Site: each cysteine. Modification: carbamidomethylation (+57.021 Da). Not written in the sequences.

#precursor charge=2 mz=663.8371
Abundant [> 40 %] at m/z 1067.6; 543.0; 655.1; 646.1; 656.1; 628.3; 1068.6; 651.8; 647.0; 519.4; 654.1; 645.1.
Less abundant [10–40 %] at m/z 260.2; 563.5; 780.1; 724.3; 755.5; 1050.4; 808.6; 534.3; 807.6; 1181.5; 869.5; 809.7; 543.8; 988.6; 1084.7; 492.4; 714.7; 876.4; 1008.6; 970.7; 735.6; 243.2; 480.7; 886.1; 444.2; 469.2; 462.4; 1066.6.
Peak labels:
243.2  b2
260.2  y2
462.4  y4
519.4  y5
543.0  y10++
655.1  precursor-H2O++
755.5  y7
808.6  b7
869.5  y8
970.7  y9
1050.4  b10-NH3
1066.6  y10-H2O
1067.6  b10
1068.6  b10 iso1
1084.7  y10
Potential peptides:
1. LENTNVHGSDIK (confidence 99%)
Mods: none
Monoisotopic mass: 1325.6575 Da
Error: +1.6 ppm
Bonds covered: 7 of 11

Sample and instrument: The sample originates from Populus tremula x Populus alba. Enzymatic digestion was performed using trypsin. The instrument in this experiment was LTQ Orbitrap Velos. Fragment masses are of low resolution, good to about 0.5 m/z.